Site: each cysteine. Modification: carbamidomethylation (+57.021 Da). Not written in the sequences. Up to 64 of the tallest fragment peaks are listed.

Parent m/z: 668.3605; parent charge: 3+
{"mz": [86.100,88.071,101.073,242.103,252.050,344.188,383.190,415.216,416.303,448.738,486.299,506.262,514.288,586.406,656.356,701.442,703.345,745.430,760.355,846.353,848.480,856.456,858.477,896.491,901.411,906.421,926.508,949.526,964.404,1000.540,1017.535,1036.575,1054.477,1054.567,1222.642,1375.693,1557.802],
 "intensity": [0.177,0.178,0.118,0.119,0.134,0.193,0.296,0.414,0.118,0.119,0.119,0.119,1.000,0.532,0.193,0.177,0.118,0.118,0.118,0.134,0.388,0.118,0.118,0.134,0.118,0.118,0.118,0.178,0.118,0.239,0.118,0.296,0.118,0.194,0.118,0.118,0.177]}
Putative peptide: [+28.0313]-SEVAVPGIDASTFDGIIQK[+28.0313] (40%)
Neutral mass: 2002.060 Da
Fragment ions:
- 514.288: b5
- 415.216: b4
- 848.480: y7
- 383.190: internal-PGID
- 1036.575: y9
- 344.188: b3
- 949.526: y8
- 1222.642: y11
- 1375.693: y13-17

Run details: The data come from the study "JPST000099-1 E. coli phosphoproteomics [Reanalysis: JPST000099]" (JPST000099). The biological material was derived from Escherichia coli. Enzyme: trypsin. The data come from TripleTOF 5600.